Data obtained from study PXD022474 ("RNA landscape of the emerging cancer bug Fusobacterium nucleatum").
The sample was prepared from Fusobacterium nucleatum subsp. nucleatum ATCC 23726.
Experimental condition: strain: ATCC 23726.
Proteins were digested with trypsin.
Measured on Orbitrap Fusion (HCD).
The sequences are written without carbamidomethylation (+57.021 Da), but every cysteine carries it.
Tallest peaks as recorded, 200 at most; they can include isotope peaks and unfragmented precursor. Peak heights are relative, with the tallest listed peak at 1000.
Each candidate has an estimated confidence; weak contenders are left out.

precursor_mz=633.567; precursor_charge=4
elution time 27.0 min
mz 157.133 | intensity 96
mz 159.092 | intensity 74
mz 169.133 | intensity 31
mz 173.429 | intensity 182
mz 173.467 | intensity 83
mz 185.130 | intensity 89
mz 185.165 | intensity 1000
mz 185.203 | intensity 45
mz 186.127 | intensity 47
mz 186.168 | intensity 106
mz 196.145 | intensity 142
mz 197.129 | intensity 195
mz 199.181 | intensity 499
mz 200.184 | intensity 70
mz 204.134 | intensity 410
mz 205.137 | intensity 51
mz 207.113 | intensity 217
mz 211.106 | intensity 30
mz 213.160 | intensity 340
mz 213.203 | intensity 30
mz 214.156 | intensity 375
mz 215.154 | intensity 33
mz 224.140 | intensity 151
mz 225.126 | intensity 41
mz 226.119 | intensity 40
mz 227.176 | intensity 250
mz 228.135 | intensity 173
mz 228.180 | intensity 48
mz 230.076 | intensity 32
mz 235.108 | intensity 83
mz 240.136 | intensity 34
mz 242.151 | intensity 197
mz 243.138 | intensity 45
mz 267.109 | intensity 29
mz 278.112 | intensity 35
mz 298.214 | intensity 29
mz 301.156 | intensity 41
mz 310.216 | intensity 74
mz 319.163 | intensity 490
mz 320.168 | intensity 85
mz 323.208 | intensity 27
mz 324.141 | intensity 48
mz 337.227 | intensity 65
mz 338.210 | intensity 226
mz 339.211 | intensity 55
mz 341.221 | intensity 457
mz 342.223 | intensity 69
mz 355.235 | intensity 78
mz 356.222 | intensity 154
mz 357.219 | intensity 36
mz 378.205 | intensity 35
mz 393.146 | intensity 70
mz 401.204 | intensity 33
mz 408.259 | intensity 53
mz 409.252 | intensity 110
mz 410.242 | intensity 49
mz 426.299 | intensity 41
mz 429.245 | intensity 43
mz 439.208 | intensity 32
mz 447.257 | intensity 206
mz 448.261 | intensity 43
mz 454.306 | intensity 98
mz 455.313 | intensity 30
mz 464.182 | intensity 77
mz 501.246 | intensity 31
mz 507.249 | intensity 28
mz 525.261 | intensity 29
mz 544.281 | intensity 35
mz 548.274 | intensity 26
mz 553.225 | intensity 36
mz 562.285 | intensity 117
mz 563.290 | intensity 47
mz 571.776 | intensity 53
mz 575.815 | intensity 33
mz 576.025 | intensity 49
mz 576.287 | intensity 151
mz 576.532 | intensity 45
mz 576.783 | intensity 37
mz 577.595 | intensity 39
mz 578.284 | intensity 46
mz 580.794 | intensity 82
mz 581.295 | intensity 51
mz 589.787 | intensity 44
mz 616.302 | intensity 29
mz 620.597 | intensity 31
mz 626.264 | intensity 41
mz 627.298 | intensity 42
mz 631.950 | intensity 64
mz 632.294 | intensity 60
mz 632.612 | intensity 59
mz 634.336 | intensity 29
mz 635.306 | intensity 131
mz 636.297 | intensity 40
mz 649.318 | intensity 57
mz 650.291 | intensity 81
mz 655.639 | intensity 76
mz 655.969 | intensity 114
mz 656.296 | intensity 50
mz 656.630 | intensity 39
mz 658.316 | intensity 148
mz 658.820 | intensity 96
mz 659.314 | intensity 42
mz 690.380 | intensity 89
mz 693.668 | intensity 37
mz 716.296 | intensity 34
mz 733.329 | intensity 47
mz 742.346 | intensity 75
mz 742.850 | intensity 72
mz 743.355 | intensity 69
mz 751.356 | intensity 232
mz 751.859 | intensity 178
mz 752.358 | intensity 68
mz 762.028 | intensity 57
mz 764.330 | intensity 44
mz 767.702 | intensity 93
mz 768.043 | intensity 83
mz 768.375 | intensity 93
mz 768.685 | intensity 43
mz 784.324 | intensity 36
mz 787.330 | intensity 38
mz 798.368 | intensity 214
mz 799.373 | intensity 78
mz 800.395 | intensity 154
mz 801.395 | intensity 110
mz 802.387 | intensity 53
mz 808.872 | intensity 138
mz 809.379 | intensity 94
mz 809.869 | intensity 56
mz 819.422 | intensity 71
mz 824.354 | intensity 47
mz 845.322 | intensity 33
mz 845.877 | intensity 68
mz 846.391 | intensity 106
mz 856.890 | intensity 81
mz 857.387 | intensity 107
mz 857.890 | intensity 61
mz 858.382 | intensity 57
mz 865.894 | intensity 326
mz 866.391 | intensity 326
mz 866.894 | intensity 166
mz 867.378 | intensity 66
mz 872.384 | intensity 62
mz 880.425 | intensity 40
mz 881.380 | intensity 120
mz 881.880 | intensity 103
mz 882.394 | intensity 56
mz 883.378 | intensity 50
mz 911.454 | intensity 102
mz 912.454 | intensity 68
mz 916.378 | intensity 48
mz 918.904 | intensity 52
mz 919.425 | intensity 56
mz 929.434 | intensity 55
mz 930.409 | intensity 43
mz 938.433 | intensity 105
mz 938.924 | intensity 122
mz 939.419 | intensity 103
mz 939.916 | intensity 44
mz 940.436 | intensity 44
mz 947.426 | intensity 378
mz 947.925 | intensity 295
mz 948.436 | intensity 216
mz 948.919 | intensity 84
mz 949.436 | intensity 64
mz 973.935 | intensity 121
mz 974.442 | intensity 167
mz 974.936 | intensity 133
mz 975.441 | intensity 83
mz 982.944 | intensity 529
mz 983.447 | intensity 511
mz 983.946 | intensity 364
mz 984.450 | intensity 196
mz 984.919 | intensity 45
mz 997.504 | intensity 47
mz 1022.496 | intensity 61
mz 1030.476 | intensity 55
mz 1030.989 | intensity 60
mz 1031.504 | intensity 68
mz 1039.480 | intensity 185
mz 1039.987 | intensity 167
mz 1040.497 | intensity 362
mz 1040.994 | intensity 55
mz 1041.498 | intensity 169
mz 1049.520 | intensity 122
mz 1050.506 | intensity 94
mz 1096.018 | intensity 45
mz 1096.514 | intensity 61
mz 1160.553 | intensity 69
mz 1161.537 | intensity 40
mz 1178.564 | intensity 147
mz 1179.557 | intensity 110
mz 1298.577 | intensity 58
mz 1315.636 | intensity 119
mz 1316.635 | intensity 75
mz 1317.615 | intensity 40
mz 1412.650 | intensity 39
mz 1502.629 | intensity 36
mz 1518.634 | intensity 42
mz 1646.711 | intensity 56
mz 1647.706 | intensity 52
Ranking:
1. LVQLIAYNDWHETEEKDKN(+0.98)GK	99%
PTMs: deamidation on N19
Formula: C112H171N29O38
Calculated mass: 2530.2340 Da
Protein: glycerophosphodiester phosphodiesterase (glpQ, D5REY0)
Protein positions: 226-246
Measured neutral mass: 2530.239 Da
What each peak is: internal IA-CO = 157.13; imm(W) = 159.09; internal IA = 185.13; a2 = 185.17; y2-H2O = 186.13; a2 iso1 = 186.17; internal LI-CO = 199.18; internal LI-CO iso1 = 200.18; y2 = 204.13; y2 iso1 = 205.14; internal AY-CO = 207.11; b2 = 213.16; internal QL-CO = 214.16; internal LI = 227.18; internal VQ = 228.14; internal LI iso1 = 228.18; internal AY = 235.11; internal QL = 242.15; internal HE = 267.11; internal LIA = 298.21; y3 = 319.16; y3 iso1 = 320.17; b3-H2O = 323.21; b3 = 341.22; b3 iso1 = 342.22; internal QLI = 355.24; internal YND = 393.15; y7-H2O^2 = 401.20; y11^3 = 439.21; y4 = 447.26; y4 iso1 = 448.26; b4 = 454.31; b4 iso1 = 455.31; internal AYND = 464.18; y12^3 = 501.25; y9^2 = 525.26; y5-H2O = 544.28; y5 = 562.29; y5 iso1 = 563.29; y14^3 = 577.60; y10^2 = 589.79; y15^3 = 631.95; y11-H2O^2 = 649.32; y16^3 = 655.64; y16^3 iso1 = 655.97; y11^2 = 658.32; y11^2 iso1 = 658.82; y6 = 690.38; y12-H2O^2 = 742.35; y12-H2O^2 iso1 = 742.85; y12-H2O^2 iso2 = 743.36; y12^2 = 751.36; y12^2 iso1 = 751.86; y12^2 iso2 = 752.36; y7-NH3 = 802.39; y13^2 = 808.87; y13^2 iso1 = 809.38; y7 = 819.42; y14-H2O^2 = 856.89; y14-NH3^2 = 857.39; y14-NH3^2 iso1 = 857.89; y14^2 = 865.89; y14^2 iso1 = 866.39; y14^2 iso2 = 866.89; y15-H2O^2 = 938.43; y15^2 = 947.43; y15^2 iso1 = 947.93; y16-H2O^2 = 973.94; y16-NH3^2 = 974.44; y16-NH3^2 iso1 = 974.94; y16-NH3^2 iso2 = 975.44; y16^2 = 982.94; y16^2 iso1 = 983.45; y16^2 iso2 = 983.95; y16^2 iso3 = 984.45; y17-H2O^2 = 1030.48; y9-H2O = 1031.50; y17^2 = 1039.48; y17^2 iso1 = 1039.99; y17^2 iso2 = 1040.50; y17^2 iso3 = 1040.99; y9 = 1049.52; y18^2 = 1096.02; y18^2 iso1 = 1096.51; y10-H2O = 1160.55; y10-NH3 = 1161.54; y10 = 1178.56; y11-NH3 = 1298.58; y11 = 1315.64; y11 iso1 = 1316.64